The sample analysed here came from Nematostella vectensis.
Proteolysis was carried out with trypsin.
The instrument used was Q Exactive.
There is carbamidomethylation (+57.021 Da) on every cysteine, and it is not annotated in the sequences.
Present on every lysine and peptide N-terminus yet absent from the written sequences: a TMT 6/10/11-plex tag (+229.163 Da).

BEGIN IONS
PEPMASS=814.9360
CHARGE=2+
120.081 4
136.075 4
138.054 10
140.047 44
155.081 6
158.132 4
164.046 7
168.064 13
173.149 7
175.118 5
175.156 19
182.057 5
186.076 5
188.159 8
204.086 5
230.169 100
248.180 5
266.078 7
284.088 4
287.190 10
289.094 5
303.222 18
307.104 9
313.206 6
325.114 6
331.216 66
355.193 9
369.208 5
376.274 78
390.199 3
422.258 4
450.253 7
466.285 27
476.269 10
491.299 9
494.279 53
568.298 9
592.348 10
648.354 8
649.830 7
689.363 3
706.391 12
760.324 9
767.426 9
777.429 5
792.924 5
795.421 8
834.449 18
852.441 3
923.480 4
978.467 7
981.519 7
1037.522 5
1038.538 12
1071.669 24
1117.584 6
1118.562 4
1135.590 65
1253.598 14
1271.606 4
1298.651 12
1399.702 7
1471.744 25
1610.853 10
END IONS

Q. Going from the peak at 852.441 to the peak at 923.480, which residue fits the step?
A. Observed 71.039, residue mass 71.037, matched to alanine (A).

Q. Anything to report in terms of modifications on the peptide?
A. No reportable modification.

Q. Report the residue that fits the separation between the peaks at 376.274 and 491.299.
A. The difference is 115.025, which corresponds to aspartate (D), residue mass 115.027.

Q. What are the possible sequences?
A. TYPGFGANTDK (very strong)

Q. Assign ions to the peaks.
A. 230.169 is intact tag; 376.274 is y1; 331.216 is b1; 1135.590 is y9; 494.279 is b2; 466.285 is a2; 834.449 is y6; 303.222 is a1; 1253.598 is b10; 706.391 is y4; 1038.538 is y8; 1298.651 is y10; 592.348 is y3; 476.269 is b2-H2O; 568.298 is y9++; 491.299 is y2; 767.426 is a5; 648.354 is b4; 795.421 is b5; 649.830 is y10++; 981.519 is y7; 1117.584 is y9-H2O; 155.081 is internal PG; 777.429 is y5; 1037.522 is b8; 136.075 is immonium Y; 923.480 is b7; 1118.562 is y9-NH3; 120.081 is immonium F; 689.363 is y4-NH3; 852.441 is b6

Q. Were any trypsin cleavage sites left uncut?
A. None present.